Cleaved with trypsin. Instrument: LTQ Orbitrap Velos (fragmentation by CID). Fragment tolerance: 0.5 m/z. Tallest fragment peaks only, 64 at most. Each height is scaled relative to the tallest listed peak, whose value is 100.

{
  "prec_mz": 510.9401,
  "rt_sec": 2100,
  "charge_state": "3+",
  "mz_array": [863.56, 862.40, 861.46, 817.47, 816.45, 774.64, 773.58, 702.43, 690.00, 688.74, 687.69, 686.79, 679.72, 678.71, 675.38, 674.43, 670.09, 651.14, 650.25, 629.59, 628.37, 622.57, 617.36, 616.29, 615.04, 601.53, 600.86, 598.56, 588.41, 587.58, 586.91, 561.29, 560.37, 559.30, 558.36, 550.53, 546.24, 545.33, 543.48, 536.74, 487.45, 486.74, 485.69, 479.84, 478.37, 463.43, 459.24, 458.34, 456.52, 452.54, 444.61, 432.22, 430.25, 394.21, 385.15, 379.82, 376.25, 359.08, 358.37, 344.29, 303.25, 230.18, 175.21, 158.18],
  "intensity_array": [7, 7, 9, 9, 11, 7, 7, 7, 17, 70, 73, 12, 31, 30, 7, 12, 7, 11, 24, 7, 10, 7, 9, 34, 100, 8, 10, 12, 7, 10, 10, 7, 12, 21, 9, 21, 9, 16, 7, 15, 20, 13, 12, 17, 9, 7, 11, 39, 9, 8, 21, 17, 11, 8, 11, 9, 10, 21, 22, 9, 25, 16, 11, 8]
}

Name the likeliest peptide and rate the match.
[TMT6plex]-EAERAEALEAGR (confident)

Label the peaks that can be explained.
b9²⁺ = 615.04, b6²⁺ = 458.34, y3 = 303.25, b10²⁺ = 650.25, b4²⁺ = 358.37, b8²⁺ = 550.53, b3 = 559.30, y4 = 432.22, y5 = 545.33, y9²⁺ = 486.74, y8 = 816.45, b2 = 430.25, y1 = 175.21, y11²⁺ = 586.91, y1-NH3 = 158.18

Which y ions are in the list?
y1, y3, y4, y5, y8, y9 and y11.

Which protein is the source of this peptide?
Uncharacterized protein (PECAL_3P28670, A0A8J2WZW3), residues 230 to 241.

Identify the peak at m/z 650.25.
It is b10²⁺ at m/z 650.25: the first 10 residues (EAERAEALEA), charge 2+.

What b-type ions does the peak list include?
b2, b3, b4, b6, b8, b9 and b10.